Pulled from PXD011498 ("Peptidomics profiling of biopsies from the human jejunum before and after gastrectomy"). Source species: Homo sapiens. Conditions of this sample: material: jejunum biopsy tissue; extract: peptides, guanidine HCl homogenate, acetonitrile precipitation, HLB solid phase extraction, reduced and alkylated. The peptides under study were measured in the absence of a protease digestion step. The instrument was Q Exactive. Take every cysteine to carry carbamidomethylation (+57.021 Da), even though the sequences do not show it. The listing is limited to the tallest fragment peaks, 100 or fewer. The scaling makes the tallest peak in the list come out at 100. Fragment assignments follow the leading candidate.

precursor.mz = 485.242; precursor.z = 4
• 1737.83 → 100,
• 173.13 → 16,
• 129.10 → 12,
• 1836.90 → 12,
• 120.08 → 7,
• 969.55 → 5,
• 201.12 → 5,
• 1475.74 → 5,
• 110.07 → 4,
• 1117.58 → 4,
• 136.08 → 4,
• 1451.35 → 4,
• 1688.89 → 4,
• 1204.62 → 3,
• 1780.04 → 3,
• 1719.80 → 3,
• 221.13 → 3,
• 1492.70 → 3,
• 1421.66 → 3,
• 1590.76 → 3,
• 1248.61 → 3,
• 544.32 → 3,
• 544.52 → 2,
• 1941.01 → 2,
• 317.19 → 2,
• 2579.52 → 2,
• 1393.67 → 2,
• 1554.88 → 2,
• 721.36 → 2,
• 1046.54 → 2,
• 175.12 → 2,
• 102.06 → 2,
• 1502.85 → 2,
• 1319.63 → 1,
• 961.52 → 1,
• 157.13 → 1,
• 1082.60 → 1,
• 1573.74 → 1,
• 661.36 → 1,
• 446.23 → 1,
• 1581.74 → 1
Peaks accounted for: 102.06 = imm. E, 120.08 = imm. F, 173.13 = a2, 175.12 = y1, 201.12 = b2, 317.19 = y3, 446.23 = y4, 721.36 = y7, 1204.62 = y11, 1319.63 = y12, 1475.74 = y13, 1573.74 = y14-17, 1590.76 = y14, 1737.83 = y15, 1836.90 = y16
First choice: TVFDRDNNRVGFAEAAR - 90%
Mods: none; Molecular formula: C82H128N28O27; Bond coverage: 10 of 16; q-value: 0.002; Protein match: Cathepsin D (CTSD, P07339); Organism: Homo sapiens; Observed mass: 1936.939 Da